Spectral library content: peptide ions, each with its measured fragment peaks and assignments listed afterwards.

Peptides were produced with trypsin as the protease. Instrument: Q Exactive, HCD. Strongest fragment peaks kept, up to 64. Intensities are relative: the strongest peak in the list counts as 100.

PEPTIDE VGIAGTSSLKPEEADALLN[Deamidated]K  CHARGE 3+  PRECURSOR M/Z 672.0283
143.118, 13 = internal-GI-28
147.112, 16 = y1
157.097, 11 = b2
157.133, 7 = internal-IA-28
159.091, 6
171.112, 10 = internal-GI
183.112, 8
185.128, 7 = internal-IA
215.139, 6
225.159, 8
227.102, 5 = internal-PE
242.150, 10 = internal-GIA
242.186, 10 = a3
243.133, 6
258.108, 5 = internal-ADA
262.139, 32 = y2
270.181, 33 = b3
296.195, 5
313.223, 7 = a4
315.129, 6
341.217, 7 = b4
356.144, 7 = internal-PEE
375.223, 23 = y3
386.166, 5
400.217, 5
410.203, 6
418.229, 5
427.182, 5 = internal-PEEA
428.213, 12
446.226, 4
481.240, 8
488.307, 9 = y4
499.251, 9
542.208, 8 = internal-PEEAD
550.777, 6 = y10^2
559.344, 21 = y5
593.781, 5
613.246, 7 = internal-PEEADA
614.824, 11 = y11^2
645.356, 5
674.367, 5 = y6
714.881, 5 = y13^2
726.329, 9
745.405, 7 = y7
758.394, 10 = y14^2
787.368, 5
808.921, 8 = y15^2
828.425, 7 = y16-18^2
837.431, 41 = y16^2
854.424, 6
863.945, 12 = y17-18^2
872.950, 61 = y17^2
929.995, 4
954.444, 5
958.003, 23 = y19^2
987.483, 5
1003.495, 4 = y9
1082.533, 5 = y10-18
1100.545, 100 = y10
1186.555, 8
1228.640, 15 = y11
1299.637, 5
1341.725, 4 = y12
1370.673, 5
Probability correct: 0.99

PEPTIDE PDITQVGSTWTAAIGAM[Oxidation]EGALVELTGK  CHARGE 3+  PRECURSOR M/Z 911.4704
197.128, 17 = internal-IT-18
204.134, 47 = y2
211.144, 22
213.087, 69 = b2
215.139, 23 = internal-IT
217.134, 18
242.149, 27 = internal-AIG
243.134, 16 = internal-EL
244.129, 20 = internal-VGS
245.128, 37
276.101, 18 = internal-GAM[Oxidation]
277.085, 26 = internal-M[Oxidation]E
305.182, 73 = y3
324.228, 24
326.171, 43 = b3
392.197, 60
409.206, 18 = b4-18
418.266, 44 = y4
422.239, 23
427.219, 23 = b4
437.313, 19
505.280, 23
537.267, 15 = b5-18
547.309, 75 = y5
550.300, 30
555.277, 50 = b5
578.298, 23
584.786, 17
585.285, 21
599.315, 21
620.305, 56
646.289, 18
646.377, 54 = y6
654.345, 88 = b6
663.385, 21
691.382, 30
734.419, 34
759.461, 48 = y7
830.497, 20 = y8
847.503, 18
881.434, 21 = b9-18
887.520, 82 = y9
899.445, 26 = b9
1005.467, 16
1016.563, 61 = y10
1022.483, 19
1033.573, 27
1039.506, 37
1067.512, 15 = b10-18
1104.608, 16
1106.515, 23
1163.597, 33 = y11
1168.563, 22 = b11-18
1175.640, 16
1185.634, 16
1186.650, 16
1227.657, 51 = y13-64
1234.634, 23 = y12
1274.686, 22
1291.656, 100 = y13
1307.658, 23
1311.644, 16
1328.648, 36 = b13
1404.741, 20 = y14
Probability correct: 0.99

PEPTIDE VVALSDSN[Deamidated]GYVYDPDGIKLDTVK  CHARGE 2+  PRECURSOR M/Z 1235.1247
171.149, 21 = a2
185.128, 8 = internal-AL
199.144, 44 = b2
201.123, 4 = internal-LS
203.066, 4 = internal-SD
270.108, 5 = internal-PDG
270.181, 72 = b3
272.160, 5 = internal-ALS
284.197, 5 = internal-VAL
290.098, 4 = internal-SDS
336.119, 3 = internal-N[Deamidated]GY
339.203, 4
347.229, 11 = y3
353.218, 5
355.197, 5
355.270, 10 = a4
357.213, 5 = internal-KLD
369.177, 4
371.229, 3 = internal-VALS
383.193, 6 = internal-PDGI
383.265, 10 = b4
387.187, 6 = internal-ALSD
462.256, 9 = y4
470.298, 4 = b5
511.288, 4 = internal-PDGIK
522.220, 3
539.320, 3
557.330, 6 = y5-18
575.340, 11 = y5
585.324, 5 = b6
607.200, 3
624.372, 4 = internal-PDGIKL
625.209, 4
672.357, 3 = b7
703.435, 18 = y6
706.267, 3
724.279, 5
739.398, 10
800.310, 4
840.446, 4
841.936, 3 = y15^2
842.437, 4 = y15^2 iso1
844.404, 3 = b9
873.540, 31 = y8
908.400, 4
921.504, 4
939.515, 12
1007.468, 5 = b10
1067.610, 9 = y10-18
1085.620, 100 = y10
1106.536, 4 = b11
1136.057, 3 = y21^2
1200.649, 16 = y11
1363.711, 22 = y12
1462.780, 12 = y13
1625.849, 5 = y14
1626.849, 6 = y14 iso1
1682.864, 16 = y15
1750.847, 3
1797.892, 9 = y16
1884.921, 7 = y17
1999.948, 4 = y18
2000.954, 5 = y18 iso1
2086.982, 8 = y19
Probability correct: 0.99

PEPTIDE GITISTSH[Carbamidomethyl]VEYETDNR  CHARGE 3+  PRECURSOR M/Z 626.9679
130.086, 16
136.076, 31 = Imm-Y
143.118, 100 = a2
147.113, 40
167.093, 22
171.113, 37 = b2
173.128, 76 = internal-IS-28
175.071, 10
175.119, 23 = y1
187.144, 75 = internal-IT-28
197.165, 14
201.123, 79 = internal-IS
213.087, 18
215.139, 16 = internal-IT
226.155, 23
242.186, 12
244.165, 96 = a3
249.159, 10
254.150, 27 = b3-18
256.129, 26
258.145, 10
272.136, 9 = y2-17
272.160, 25 = b3
274.140, 13
285.630, 9
289.162, 76 = y2
300.192, 11
339.239, 12
345.214, 14
453.756, 12
470.200, 14 = internal-STSH[Carbamidomethyl]
490.263, 11
505.236, 10 = y4
591.272, 14
602.363, 10
610.271, 20 = y9^2
633.310, 13
634.274, 11 = y5
653.786, 11 = y10^2
655.268, 29
703.409, 26
704.812, 11
732.345, 10
747.826, 60 = y12^2
797.337, 16 = y6
804.367, 19 = y13^2
810.921, 19
819.428, 23
819.926, 25
832.451, 24
843.465, 10
854.446, 17
854.889, 24 = y14^2
876.468, 11
883.402, 17
888.493, 14
906.504, 30
926.384, 35 = y7
955.493, 22
973.524, 11
979.521, 41
990.564, 13
1025.455, 32 = y8
1054.558, 22
Probability correct: 0.90